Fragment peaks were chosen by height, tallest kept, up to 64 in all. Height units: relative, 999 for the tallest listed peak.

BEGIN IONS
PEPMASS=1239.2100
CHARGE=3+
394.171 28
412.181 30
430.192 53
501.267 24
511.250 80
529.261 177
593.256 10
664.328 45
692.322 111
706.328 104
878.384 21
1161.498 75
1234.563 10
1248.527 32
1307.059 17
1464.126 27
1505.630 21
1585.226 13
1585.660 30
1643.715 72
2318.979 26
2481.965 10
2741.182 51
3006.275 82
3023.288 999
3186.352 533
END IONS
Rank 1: ADDKVYPGEQYTYMLLATEEQSPGEGDGNC(+57.02)VTR with a sodium ion in place of a proton (+21.982 Da); the site is not settled
Reliability: uncertain, 40%
Matched peaks:
- b4-H2O, 412.181
- b4, 430.192
- a5, 501.267
- b5-H2O, 511.250
- b5, 529.261
- a6, 664.328
- b6, 692.322
- y6, 706.328
- y8, 878.384
- y11, 1161.498
- b21++, 1234.563
- y12, 1248.527
- y23++, 1307.059
- y26++, 1464.126
- y14, 1505.630
- y28-NH3++, 1585.660
- y29++, 1643.715
- y24, 2741.182
- y27-H2O, 3006.275

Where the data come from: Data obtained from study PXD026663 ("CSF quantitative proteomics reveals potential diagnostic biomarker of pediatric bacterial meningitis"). Derived from Homo sapiens. The sample: material: cerebrospinal fluid. Protease for the digest: trypsin. Data acquired on Q Exactive. The software merged each recognised isotope cluster into one peak at charge 1.